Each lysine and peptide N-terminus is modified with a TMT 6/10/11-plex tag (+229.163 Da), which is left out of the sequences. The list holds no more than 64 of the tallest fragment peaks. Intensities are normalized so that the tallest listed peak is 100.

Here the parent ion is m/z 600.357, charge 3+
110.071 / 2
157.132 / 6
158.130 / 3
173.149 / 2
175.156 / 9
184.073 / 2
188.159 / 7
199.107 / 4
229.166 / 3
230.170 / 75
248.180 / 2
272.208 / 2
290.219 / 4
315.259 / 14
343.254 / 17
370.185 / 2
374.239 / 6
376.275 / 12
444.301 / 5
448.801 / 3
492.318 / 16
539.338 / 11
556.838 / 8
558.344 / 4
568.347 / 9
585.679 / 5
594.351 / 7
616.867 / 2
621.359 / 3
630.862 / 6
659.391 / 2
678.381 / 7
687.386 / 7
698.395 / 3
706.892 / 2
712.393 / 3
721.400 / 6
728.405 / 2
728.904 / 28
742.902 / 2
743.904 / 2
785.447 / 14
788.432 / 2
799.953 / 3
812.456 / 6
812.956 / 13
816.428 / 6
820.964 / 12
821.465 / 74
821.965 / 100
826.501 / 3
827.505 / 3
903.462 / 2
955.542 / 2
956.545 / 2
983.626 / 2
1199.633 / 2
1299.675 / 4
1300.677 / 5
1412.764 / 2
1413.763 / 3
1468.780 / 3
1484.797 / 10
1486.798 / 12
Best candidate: ITNEESKYK
Posterior probability: 0.99
Also possible: none
Elemental formula: C72[13C]12H138N15[15N]3O24
Monoisotopic mass: 1798.0445 Da
Bonds covered: 8 of 8
Protein match: 40S ribosomal protein S4 (PF3D7_1105400, Q8IIU8)
Protein positions: 114-122
Species: Plasmodium falciparum
Observed mass: 1798.049 Da
Stretches of unproven order: none
Explained peaks: 230.170 [tag ion], 728.904 [y8(2+)], 343.254 [b1], 492.318 [y4(2+)], 315.259 [a1], 376.275 [y1], 539.338 [y2], 556.838 [y5(2+)], 594.351 [parent-18(3+)], 687.386 [b4], 678.381 [y7(2+)], 816.428 [b5], 630.862 [b7(2+)], 444.301 [b2], 558.344 [b3], 712.393 [b8(2+)], 621.359 [y6(2+)], 448.801 [y3(2+)], 788.432 [a5], 983.626 [y4], 659.391 [a4], 903.462 [b6]

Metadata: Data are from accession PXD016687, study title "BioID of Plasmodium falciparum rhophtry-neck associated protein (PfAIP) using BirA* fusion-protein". The sample was prepared from Plasmodium falciparum. Experimental condition: material: schizont-infected erythrocytes; genotype: PfAIP-2xFKBP-GFP with mCherry-FRB-BirA* ligase; extract: streptavidin enrichment of biotinylated proteins; method: TMT labelling, nanoLC-MS/MS Q Exactive Plus, positive DDA; mixed samples: rapalog-treated and untreated. Cleavage enzyme: trypsin.